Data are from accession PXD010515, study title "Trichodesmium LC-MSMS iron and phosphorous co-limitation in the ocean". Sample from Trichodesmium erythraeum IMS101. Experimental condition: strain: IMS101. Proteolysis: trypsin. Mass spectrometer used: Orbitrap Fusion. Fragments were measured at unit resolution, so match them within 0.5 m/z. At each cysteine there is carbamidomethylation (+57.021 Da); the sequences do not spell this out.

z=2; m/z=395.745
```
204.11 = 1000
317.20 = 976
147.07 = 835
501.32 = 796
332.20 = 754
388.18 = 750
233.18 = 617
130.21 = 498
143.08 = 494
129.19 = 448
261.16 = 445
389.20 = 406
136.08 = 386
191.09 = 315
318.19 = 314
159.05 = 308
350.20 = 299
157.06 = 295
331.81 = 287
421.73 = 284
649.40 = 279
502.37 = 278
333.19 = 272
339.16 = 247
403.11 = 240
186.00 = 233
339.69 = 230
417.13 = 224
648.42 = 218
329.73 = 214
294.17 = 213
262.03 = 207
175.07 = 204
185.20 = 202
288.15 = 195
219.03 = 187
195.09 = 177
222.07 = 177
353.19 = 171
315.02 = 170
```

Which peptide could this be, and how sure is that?
AAFLALGK
Conf.: firm, 99%
Alternatives: none in contention

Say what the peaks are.
- 143.08: b2
- 147.07: y1
- 204.11: y2
- 317.20: y3
- 388.18: y4
- 403.11: b4
- 501.32: y5
- 502.37: y5 13C
- 648.42: y6

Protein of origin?
PBS lyase HEAT-like repeat (Tery_0987, Q117F7), residues 245 to 252.

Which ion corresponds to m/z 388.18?
m/z 388.18, ion y4, the last 4 residues (ALGK), charge 1+.